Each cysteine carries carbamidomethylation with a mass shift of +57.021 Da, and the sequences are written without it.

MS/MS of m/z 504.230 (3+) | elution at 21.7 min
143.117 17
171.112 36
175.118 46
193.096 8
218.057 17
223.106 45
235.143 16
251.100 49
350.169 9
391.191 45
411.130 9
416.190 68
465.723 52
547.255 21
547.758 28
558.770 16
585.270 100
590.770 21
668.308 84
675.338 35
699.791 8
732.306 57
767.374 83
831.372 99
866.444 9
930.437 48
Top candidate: LGCSYVVM(+15.99)GHSER - 99%
Molecular formula: C62H99N19O21S2
Order not shown by the fragments: L1-G2, G9-H10, S11-E12
Interpreted peaks: 143.117 [a2], 171.112 [b2], 175.118 [y1], 218.057 [GC internal], 223.106 [SY-CO internal], 251.100 [SY internal], 350.169 [SYV internal], 391.191 [y3], 411.130 [CSY internal], 416.190 [y7^2], 465.723 [y8^2], 547.255 [y9^2], 547.758 [y9^2 iso1], 558.770 [y10-CH4SO^2], 585.270 [y5], 590.770 [y10^2], 668.308 [y6-CH4SO], 732.306 [y6], 767.374 [y7-CH4SO], 831.372 [y7], 866.444 [y8-CH4SO], 930.437 [y8]

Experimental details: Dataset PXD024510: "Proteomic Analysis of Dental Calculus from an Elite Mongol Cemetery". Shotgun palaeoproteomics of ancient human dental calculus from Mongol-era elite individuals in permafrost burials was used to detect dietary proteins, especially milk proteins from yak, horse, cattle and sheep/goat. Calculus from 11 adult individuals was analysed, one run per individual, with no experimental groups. The sample: organism: Homo sapiens; material: dental calculus (archaeological); extract: SP3 protein extraction, trypsin digest. The digestion used trypsin.